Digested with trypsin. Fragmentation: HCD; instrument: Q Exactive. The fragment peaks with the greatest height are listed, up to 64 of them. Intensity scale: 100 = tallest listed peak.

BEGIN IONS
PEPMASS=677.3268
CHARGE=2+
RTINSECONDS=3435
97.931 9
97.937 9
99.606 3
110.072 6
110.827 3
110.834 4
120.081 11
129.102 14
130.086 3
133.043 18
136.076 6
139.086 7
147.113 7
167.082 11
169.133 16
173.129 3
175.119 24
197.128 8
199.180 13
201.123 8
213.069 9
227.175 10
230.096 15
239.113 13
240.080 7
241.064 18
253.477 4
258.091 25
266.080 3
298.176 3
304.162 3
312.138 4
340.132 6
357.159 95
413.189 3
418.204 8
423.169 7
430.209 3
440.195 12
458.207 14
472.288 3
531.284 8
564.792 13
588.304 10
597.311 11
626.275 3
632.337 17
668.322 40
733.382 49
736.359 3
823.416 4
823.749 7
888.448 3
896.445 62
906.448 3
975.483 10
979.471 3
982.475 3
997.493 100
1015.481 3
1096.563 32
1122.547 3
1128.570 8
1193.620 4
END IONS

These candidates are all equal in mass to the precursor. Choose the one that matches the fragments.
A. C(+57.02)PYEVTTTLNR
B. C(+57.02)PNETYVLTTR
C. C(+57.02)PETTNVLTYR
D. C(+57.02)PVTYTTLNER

D, namely C(+57.02)PVTYTTLNER. How many b and y ions does each candidate match? 5 for A, 5 for B, 5 for C and 14 for D.

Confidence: 0.99
Fragment ions: 133.043 a1; 136.076 imm Y; 169.133 internal PV-CO; 173.129 internal VT-CO; 175.119 y1; 197.128 internal PV; 201.123 internal VT; 230.096 a2; 240.080 b2-H2O; 258.091 b2; 298.176 internal PVT; 304.162 y2; 357.159 b3; 418.204 y3; 430.209 a4; 440.195 b4-H2O; 458.207 b4; 531.284 y4; 588.304 y10-H2O^2+; 597.311 y10^2+; 632.337 y5; 668.322 precursor-H2O^2+; 733.382 y6; 896.445 y7; 997.493 y8; 1096.563 y9; 1193.620 y10